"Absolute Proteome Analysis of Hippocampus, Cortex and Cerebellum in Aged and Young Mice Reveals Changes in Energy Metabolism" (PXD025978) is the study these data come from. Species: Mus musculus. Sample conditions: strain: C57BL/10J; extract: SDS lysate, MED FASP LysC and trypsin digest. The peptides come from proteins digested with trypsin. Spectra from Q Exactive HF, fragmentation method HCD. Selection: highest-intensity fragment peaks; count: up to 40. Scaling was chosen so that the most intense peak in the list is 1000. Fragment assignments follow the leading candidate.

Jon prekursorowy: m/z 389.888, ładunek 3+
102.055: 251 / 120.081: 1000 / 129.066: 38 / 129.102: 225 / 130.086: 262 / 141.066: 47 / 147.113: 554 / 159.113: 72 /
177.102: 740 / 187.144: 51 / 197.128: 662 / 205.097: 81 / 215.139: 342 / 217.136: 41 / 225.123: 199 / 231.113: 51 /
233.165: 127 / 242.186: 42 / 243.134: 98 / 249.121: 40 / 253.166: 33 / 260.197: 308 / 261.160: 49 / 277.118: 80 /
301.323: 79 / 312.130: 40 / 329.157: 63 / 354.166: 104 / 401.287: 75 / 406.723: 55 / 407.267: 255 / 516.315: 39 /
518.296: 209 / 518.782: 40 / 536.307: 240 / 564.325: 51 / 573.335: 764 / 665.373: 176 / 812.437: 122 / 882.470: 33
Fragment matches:
147.11,y1
564.33,y4
665.37,y5
812.44,y6
406.72,y6²⁺
243.13,b2
129.10,y1-H2O
130.09,y1-NH3
518.78,y8-H2O²⁺
225.12,b2-H2O
215.14,a2
102.06,Imm-E
120.08,Imm-F
Best hit: LELFTNRFK
Estimated probability: 0.98
Elemental formula: C55H86N14O14; Calculated mass: 1166.6448 Da; Matched intensity: 44%; From protein: Cohesin subunit SA-1 (Stag1, Q9D3E6); Protein positions: 367-375; Neutral mass: 1166.642 Da; Order not fixed by the main ion series: L1-E2, N6-F8